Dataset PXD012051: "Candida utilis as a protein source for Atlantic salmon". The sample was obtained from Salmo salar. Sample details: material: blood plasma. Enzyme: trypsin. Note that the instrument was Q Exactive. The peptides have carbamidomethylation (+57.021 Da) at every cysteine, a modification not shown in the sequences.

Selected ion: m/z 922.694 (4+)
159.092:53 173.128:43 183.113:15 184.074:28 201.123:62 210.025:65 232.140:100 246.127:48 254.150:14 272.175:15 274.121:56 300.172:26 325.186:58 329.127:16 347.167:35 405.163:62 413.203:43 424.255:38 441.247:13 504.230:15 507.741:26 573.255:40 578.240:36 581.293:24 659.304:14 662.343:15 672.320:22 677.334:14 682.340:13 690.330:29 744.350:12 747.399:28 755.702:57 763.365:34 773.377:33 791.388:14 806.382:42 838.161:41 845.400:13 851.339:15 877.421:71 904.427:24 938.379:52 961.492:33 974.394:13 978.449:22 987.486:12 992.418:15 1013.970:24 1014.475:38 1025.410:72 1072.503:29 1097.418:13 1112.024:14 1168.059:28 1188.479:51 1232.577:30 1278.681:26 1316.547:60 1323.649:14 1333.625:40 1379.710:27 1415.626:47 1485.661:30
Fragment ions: 232.140 is y(2); 347.167 is y(3); 578.240 is y(5); 851.339 is y(7); 938.379 is y(8); 1025.410 is y(9); 1188.479 is y(10); 1316.547 is y(11); 1415.626 is y(12); 274.121 is b(2); 405.163 is b(3); 504.230 is b(4); 690.330 is b(6); 791.388 is b(7); 573.255 is b(5)-H2O; 672.320 is b(6)-H2O; 773.377 is b(7)-H2O; 246.127 is a(2); 325.186 is internal PLN; 413.203 is internal PSLD; 424.255 is internal PLNV; 441.247 is internal NVVQ; 581.293 is internal PAPSLD
Top candidate: CIMVSVTPAPSLDYTLTPLNVVQYSSCLCAN[Deamidated]GR
Confidence: 0.90
Other candidates: none found
Formula: C158H255N41O52S4
Explained intensity: 46%
Protein match: Alpha-2-macroglobulin isoform X1 (LOC106612536, A0ABM3FAW8)
Protein positions: 839-871
Neutral mass: 3686.747 Da
Order not shown by the fragments: C1-I2, S5-V6, P8-V21, C27-L28, C29-A30, G32-R33